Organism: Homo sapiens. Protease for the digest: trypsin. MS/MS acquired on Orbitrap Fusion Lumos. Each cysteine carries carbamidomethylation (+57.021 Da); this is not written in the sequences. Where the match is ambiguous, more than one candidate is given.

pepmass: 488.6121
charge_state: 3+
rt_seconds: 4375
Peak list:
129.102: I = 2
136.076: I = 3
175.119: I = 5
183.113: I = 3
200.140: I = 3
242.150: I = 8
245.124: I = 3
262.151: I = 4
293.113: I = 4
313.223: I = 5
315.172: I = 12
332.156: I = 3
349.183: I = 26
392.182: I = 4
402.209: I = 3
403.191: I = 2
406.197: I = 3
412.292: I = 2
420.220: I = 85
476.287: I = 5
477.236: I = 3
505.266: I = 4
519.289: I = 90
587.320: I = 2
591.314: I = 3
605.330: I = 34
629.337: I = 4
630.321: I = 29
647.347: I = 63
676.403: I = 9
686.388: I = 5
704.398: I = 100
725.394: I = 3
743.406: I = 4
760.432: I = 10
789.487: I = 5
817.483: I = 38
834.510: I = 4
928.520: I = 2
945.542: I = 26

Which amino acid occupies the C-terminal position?
That is arginine (R).

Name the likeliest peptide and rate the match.
KAIYEVLQVASSR - almost certain, 99%

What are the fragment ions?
{"y1": 175.119, "y2": 262.151, "y3": 349.183, "y4": 420.220, "y5": 519.289, "y6": 647.347, "y7": 760.432, "b2": 200.140, "b3": 313.223, "b4": 476.287, "b5": 605.330, "b6": 704.398, "b7": 817.483, "b8": 945.542, "y2-NH3": 245.124, "y3-NH3": 332.156, "y4-H2O": 402.209, "y4-NH3": 403.191, "y6-H2O": 629.337, "y6-NH3": 630.321, "y6-H2O^2+": 315.172, "y7-NH3": 743.406, "b2-NH3": 183.113, "b5-H2O": 587.320, "b6-H2O": 686.388, "b8-NH3": 928.520, "a6": 676.403, "a7": 789.487, "int(LQ)": 242.150, "int(YE)": 293.113, "int(YEV)": 392.182, "int(IYE)": 406.197, "int(AIYE)": 477.236, "int(IYEV)": 505.266, "Y immonium": 136.076}